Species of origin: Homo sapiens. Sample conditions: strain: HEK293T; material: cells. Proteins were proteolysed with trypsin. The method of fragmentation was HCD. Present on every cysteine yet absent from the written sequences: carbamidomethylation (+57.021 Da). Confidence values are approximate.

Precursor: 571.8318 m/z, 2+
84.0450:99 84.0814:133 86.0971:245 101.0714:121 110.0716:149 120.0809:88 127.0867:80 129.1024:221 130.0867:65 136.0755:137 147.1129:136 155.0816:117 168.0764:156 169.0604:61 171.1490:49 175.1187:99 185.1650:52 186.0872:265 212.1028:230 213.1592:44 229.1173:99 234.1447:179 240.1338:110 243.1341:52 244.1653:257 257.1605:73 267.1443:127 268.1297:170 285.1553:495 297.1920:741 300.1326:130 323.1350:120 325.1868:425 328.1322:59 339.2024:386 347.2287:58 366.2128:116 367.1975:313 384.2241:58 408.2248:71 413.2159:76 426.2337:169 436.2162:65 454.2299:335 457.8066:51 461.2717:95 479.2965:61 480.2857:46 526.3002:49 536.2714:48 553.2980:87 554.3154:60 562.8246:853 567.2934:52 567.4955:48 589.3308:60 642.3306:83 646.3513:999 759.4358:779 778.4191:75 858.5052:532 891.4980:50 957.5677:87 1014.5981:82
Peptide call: QGVVLGQNLSK (confidence 0.99)
PTMs: none | Calculated monoisotopic mass: 1141.6455 Da | Intensity explained: 62% | Taxon: Homo sapiens | Neutral mass: 1141.649 Da
Peak identities: {"646.3513": "y6", "562.8246": "p-18^2", "759.4358": "y7", "858.5052": "y8", "285.1553": "b3", "367.1975": "b4-17", "186.0872": "b2", "86.0971": "L/I immonium", "129.1024": "y1-18", "234.1447": "y2", "268.1297": "b3-17", "168.0764": "b2-18", "147.1129": "y1", "84.0814": "K-17 immonium", "300.1326": "internal-GQN", "267.1443": "b3-18", "101.0714": "a1", "366.2128": "b4-18", "84.0450": "Q-17 immonium", "461.2717": "y4", "957.5677": "y9", "1014.5981": "y10", "413.2159": "internal-LGQN", "778.4191": "b8-18", "257.1605": "a3", "130.0867": "y1-17", "169.0604": "b2-17", "589.3308": "y5", "384.2241": "b4", "347.2287": "y3", "185.1650": "internal-VL-28", "891.4980": "b9-18", "480.2857": "b5-17", "213.1592": "internal-VL"}